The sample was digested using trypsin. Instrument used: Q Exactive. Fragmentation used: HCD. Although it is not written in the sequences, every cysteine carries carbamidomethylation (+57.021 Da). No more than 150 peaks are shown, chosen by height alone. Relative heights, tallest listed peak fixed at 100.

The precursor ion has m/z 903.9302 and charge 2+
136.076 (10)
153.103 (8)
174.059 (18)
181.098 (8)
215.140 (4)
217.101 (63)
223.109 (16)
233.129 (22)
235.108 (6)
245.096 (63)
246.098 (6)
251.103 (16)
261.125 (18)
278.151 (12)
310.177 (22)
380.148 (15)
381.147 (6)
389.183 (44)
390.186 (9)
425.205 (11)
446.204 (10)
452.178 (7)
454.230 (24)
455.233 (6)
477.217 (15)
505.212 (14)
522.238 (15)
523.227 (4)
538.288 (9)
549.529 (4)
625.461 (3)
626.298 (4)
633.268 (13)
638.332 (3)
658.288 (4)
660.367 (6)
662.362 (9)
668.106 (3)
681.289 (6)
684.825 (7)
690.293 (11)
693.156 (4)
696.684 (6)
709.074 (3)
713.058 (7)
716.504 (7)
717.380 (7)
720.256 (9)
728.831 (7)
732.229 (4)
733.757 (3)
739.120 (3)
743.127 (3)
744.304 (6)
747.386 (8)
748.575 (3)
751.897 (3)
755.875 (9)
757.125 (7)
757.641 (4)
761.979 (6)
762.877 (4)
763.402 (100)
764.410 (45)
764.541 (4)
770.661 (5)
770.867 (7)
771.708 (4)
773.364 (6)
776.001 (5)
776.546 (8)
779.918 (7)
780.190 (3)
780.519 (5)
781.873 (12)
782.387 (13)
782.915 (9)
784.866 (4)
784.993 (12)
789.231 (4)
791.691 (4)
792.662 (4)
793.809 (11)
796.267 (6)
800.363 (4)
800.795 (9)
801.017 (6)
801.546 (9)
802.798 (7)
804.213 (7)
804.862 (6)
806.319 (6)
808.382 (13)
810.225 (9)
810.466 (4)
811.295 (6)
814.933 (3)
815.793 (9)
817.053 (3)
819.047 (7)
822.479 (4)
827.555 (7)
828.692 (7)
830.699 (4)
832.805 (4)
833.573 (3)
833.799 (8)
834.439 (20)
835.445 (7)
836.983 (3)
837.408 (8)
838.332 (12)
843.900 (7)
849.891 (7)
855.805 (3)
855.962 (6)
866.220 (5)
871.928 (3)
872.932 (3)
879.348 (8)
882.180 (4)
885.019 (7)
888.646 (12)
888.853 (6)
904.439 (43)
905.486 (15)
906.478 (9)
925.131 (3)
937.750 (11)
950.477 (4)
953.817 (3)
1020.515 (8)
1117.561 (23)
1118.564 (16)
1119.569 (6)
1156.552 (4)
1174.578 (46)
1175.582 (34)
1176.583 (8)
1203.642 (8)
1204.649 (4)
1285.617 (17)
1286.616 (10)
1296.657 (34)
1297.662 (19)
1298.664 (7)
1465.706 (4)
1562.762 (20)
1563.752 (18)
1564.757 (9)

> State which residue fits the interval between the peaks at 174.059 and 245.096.
Difference 71.037, in line with alanine (A) (residue mass 71.037).

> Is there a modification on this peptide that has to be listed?
Yes: acetylation on the N-terminus.

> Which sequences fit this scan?
[Acetyl]-MAPYQGPDAAPGALDYK
Est. probability: 0.90
Not ruled out: none

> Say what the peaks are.
immonium Y (136.08), b_1 (174.06), a_2 (217.10), internal-PY-28 (233.13), b_2 (245.10), b_2 iso1 (246.10), internal-PY (261.13), y_2 (310.18), internal-PYQ (389.18), internal-PYQ iso1 (390.19), y_3 (425.21), internal-PYQG (446.20), internal-PGALD (454.23), internal-PGALD iso1 (455.23), a_4 (477.22), b_4 (505.21), y_4 (538.29), b_5 (633.27), internal-PYQGPD (658.29), b_6 (690.29), y_7 (763.40), y_7 iso1 (764.41), y_15-17(2+) (773.36), y_15(2+) (781.87), y_8 (834.44), y_8 iso1 (835.45), y_10 (1020.52), y_11 (1117.56), y_11 iso1 (1118.56), y_11 iso2 (1119.57), y_12 (1174.58), y_12 iso1 (1175.58), y_12 iso2 (1176.58), y_13-17 (1285.62), y_13-17 iso1 (1286.62), y_14 (1465.71), y_15 (1562.76), y_15 iso1 (1563.75), y_15 iso2 (1564.76)

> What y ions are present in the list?
y2, y3, y4, y7, y8, y10, y11, y12, y14 and y15.

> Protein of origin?
Alpha-actinin-4 (Actn4, P57780, Mus musculus), residues 884 to 900.

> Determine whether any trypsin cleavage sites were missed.
The peptide contains none.